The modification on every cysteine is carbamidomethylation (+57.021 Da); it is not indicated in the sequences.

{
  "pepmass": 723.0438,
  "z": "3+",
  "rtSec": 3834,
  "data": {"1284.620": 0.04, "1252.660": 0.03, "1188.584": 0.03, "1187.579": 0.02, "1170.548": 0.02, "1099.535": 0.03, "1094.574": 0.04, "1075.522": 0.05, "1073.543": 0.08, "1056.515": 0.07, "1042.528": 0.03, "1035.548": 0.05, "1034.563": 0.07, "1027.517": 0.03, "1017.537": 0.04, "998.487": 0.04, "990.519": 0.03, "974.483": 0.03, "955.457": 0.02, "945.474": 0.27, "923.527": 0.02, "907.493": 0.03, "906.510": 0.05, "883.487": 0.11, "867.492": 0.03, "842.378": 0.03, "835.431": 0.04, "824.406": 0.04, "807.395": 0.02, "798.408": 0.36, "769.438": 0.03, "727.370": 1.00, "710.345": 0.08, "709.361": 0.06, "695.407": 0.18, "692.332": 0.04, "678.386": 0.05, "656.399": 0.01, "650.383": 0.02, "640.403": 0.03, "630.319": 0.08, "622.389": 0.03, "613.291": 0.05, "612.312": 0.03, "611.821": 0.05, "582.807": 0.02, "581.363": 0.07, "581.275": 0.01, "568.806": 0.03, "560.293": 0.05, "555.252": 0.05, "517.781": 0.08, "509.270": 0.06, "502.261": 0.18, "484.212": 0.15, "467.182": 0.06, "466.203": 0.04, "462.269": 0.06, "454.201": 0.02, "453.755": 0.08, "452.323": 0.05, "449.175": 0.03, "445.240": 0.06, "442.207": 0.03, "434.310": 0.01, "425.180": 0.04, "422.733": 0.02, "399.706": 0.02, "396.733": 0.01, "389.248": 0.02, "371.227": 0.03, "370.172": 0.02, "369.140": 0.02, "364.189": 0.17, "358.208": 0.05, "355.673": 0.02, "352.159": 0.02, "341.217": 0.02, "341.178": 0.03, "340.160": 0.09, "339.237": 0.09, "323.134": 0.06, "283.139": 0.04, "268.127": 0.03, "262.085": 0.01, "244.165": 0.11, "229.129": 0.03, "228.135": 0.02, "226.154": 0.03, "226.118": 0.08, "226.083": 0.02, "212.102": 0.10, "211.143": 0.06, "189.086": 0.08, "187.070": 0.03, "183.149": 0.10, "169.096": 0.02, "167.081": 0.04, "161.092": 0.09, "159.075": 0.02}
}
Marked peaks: y7+ at 727.370, y8+ at 798.408, y9+ at 945.474, y5+ at 502.261, internal PIKIEN at 695.407, y7++ at 364.189, internal PQGSN at 484.212, y2+ at 244.165, b8+ at 883.487, internal PI-CO at 183.149, internal NP at 212.102, internal PNQ at 340.160, internal PIK at 339.237, a2+ at 161.092, internal PQ at 226.118, b2+ at 189.086, y7-NH3+ at 710.345, y10+ at 1073.543, y6+ at 630.319, y10-NH3+ at 1056.515, internal PIKIE at 581.363, y4+ at 445.240, internal PI at 211.143, y7-H2O+ at 709.361, y6-NH3+ at 613.291, b11++ at 611.821, y3+ at 358.208, internal PIKI at 452.323, internal PQG at 283.139, b10+ at 1094.574, y12+ at 1284.620, b6+ at 640.403, y11+ M+1 at 1188.584, b7+ at 769.438, b3-H2O+ at 268.127, y2-H2O+ at 226.154, internal KIE at 371.227, y6-H2O+ at 612.312, y3-NH3+ at 341.178, b6-H2O+ at 622.389, internal AP at 169.096, y11+ at 1187.579, internal NPNQ at 454.201, y8++ at 399.706, y7-NH3++ at 355.673, internal PQGS at 370.172, y11-NH3+ at 1170.548
Assignment: STPIKIENPNQFAPQGSNPK (99%)
Modified residues: none | Chemical formula: C95H151N27O31 | Mass error: +1.2 ppm | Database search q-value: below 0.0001 | Species: Mytilus edulis | Order taken from the database: S1-T2, P3-I6, P19-K20

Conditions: Derived from Mytilus edulis. Sample conditions: material: digestive gland mitochondria; extract: phosphoprotein enrichment; treatment: hypoxia-reoxygenation (10 min anoxia, 15 min reoxygenation). Digested with trypsin. The instrument used was Q Exactive.